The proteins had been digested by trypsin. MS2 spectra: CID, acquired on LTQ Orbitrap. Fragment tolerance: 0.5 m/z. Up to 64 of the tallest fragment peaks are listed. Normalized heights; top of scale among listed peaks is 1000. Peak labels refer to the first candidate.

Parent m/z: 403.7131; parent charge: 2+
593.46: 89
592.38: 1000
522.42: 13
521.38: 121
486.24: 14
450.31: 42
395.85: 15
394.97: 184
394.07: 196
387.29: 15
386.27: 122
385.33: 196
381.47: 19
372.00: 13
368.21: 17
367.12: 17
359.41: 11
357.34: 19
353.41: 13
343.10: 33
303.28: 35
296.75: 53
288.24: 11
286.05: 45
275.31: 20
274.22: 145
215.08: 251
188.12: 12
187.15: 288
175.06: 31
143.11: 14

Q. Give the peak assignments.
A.
y1: 175.06
y2: 303.28
y3: 450.31
y4: 521.38
y5: 592.38
y5++: 296.75
b2: 215.08
b4: 357.34
a2: 187.15
y4 13C: 522.42
y5 13C: 593.46

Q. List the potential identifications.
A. TLAAM(+15.99)QR
Match probability: 99%

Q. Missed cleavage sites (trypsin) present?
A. No missed sites.

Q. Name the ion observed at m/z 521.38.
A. Peak m/z 521.38 -> y4: the last 4 residues (AMQR), charge 1+.

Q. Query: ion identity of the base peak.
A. Ion y5 is the peak at m/z 592.38: the last 5 residues (AAMQR), charge 1+.

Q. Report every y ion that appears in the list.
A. y1, y2, y3, y4 and y5.